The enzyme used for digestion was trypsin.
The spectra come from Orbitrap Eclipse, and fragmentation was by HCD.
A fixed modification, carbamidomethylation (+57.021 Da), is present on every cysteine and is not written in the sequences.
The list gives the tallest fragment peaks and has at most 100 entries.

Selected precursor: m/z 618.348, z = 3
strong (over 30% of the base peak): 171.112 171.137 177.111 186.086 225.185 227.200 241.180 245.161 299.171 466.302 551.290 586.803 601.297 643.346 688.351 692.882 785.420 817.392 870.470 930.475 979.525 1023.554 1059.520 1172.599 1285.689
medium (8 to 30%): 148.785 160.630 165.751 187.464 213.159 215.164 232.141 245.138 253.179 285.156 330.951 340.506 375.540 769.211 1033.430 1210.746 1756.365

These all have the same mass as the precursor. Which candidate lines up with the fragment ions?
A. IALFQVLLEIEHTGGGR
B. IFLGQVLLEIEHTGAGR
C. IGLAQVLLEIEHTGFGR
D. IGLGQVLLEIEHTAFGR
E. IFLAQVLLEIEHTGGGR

It is D, IGLGQVLLEIEHTAFGR. Matched fragment ions of the b and y series: 2 for A, 2 for B, 4 for C, 14 for D and 2 for E.

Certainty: secure, 99%
Peak assignments: 688.351 = y6; 930.475 = y8; 1059.520 = y9; 817.392 = y7; 171.112 = b2; 1172.599 = y10; 1285.689 = y11; 586.803 = y10²⁺; 551.290 = y5; 643.346 = y11²⁺; 870.470 = y16²⁺; 186.086 = GQ internal; 692.882 = y12²⁺; 785.420 = y14²⁺; 299.171 = LGQ internal; 285.156 = GQV internal; 213.159 = VL internal; 232.141 = y2